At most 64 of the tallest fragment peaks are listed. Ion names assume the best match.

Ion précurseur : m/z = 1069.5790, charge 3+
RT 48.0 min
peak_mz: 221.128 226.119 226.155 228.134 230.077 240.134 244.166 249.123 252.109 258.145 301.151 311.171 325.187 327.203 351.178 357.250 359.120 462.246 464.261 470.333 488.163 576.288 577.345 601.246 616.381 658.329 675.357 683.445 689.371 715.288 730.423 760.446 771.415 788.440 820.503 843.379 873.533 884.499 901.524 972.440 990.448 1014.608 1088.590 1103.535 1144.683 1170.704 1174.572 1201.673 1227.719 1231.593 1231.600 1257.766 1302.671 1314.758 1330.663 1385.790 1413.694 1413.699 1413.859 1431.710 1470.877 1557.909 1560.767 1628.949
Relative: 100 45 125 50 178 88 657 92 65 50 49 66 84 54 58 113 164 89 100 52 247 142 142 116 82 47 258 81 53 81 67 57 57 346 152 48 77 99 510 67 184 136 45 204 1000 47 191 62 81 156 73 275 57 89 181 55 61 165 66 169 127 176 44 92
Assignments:
- 244.17: y2+ +PK
- 357.25: y3+ +L
- 470.33: y4+ +L
- 683.45: y6+ +NV
- 820.50: y7+ +H
- 1144.68: y10+ +PNI
- 1257.77: y11+ +L
- 1413.86: y13+ +GV
- 1470.88: y14+ +G
- 1557.91: y15+ +S
- 1628.95: y16+ +A
- 230.08: b2+ +ND
- 359.12: b3+ +E
- 488.16: b4+ +E
- 601.25: b5+ +L
- 715.29: b6+ +N
- 843.38: b7+ +K
- 990.45: b8+ +F
- 1103.54: b9+ +L
- 1174.57: b10+ +A
- 1231.59: b11+ +G
- 1330.66: b12+ +V
- 1431.71: b13+ +T
- 226.16: y2-H2O+
- 972.44: b8-H2O+
- 1413.70: b13-H2O+
- 1560.77: b14-H2O+
- 1302.67: a12+
- 221.13: internal TF-CO
- 228.13: internal LN
- 240.13: internal GVT-H2O
- 249.12: internal TF
- 252.11: internal HN
- 258.15: internal GVT
- 301.15: internal SGGV
- 325.19: internal LPN
- 327.20: internal NVL
- 351.18: internal HNV
- 462.25: internal PNIH
- 464.26: internal IHNV
- 576.29: internal PNIHN
- 675.36: internal PNIHNV
Assignment: NDEELNKFLAGVTFASGGVLPNIHNVLLPK 99%
Modified residues: none; Calculated mass: 3205.7135 Da; Intensity explained: 74%; Backbone bonds with an ion: 23 of 29; From protein: Histone H2A (P40282); Taxon: Plasmodium falciparum; Neutral mass: 3205.715 Da; Residues the ladder does not order: N1-D2, G18-V19, P21-I23, N25-V26, P29-K30

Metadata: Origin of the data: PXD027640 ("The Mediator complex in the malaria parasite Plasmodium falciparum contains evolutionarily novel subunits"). The sample comes from Plasmodium falciparum 3D7. Conditions of this sample: strain: 3D7; genotype: PfMed31 HA-tagged; treatment: bait: PfMed31-HA. Protease: trypsin. Measured on Q Exactive.